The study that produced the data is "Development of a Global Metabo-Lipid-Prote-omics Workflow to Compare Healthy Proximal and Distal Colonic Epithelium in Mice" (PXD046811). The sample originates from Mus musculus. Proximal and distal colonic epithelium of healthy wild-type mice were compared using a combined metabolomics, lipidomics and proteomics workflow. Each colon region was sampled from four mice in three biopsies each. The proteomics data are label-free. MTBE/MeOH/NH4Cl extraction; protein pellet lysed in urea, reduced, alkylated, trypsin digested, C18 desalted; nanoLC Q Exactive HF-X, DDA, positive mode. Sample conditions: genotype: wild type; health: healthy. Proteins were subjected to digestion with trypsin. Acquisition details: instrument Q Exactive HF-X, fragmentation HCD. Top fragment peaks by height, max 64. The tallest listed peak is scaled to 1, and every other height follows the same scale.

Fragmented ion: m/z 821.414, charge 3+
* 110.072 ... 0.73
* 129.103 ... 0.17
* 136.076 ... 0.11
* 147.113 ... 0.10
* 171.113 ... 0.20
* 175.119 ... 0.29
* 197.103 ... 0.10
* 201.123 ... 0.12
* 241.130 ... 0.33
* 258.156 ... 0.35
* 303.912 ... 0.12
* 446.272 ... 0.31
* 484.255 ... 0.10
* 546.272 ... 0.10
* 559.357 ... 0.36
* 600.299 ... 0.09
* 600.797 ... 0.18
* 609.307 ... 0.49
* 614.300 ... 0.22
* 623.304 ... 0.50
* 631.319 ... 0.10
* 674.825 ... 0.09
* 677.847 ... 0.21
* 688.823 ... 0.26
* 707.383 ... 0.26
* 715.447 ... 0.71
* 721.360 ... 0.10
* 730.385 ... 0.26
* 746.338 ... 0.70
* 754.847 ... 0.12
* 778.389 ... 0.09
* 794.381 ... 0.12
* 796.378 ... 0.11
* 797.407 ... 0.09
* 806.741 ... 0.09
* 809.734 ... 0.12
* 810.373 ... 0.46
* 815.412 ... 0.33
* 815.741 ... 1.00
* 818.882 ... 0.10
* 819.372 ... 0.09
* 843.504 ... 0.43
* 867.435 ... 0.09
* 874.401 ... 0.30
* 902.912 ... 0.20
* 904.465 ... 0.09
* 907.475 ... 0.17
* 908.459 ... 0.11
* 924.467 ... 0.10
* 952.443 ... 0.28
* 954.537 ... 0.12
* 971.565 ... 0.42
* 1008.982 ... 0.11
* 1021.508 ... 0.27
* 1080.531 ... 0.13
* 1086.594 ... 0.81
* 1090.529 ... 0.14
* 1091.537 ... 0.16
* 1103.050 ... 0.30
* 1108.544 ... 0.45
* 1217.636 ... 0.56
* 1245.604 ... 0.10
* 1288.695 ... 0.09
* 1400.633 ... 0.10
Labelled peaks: 110.072: imm. H | 136.076: imm. Y | 175.119: y1 | 201.123: IS internal | 241.130: b2-NH3 | 258.156: b2 | 446.272: y4 | 484.255: b4 | 559.357: y5 | 600.797: y11-NH3++ | 614.300: b5-NH3 | 623.304: b10++ | 631.319: b5 | 677.847: y12++ | 688.823: b11++ | 715.447: y7 | 721.360: y13++ | 746.338: b12++ | 778.389: y14++ | 794.381: b6 | 810.373: b13++ | 815.412: prec-H2O+++ | 815.741: prec-NH3+++ | 843.504: y8 | 874.401: b14++ | 902.912: b15++ | 907.475: b7 | 952.443: b16++ | 954.537: y9-NH3 | 971.565: y9 | 1008.982: b17++ | 1021.508: b8 | 1086.594: y10 | 1090.529: b9-H2O | 1091.537: b9-H2O 13C | 1103.050: y19++ | 1108.544: b9 | 1217.636: y11 | 1245.604: b10
Assignment: TRPEFYLNSHMDQQGVISAIR
Match probability: 0.99
Close rivals: none found
Formula: C107H168N32O33S
Monoisotopic mass: 2461.2172 Da
Cleavages seen: 16 of 20
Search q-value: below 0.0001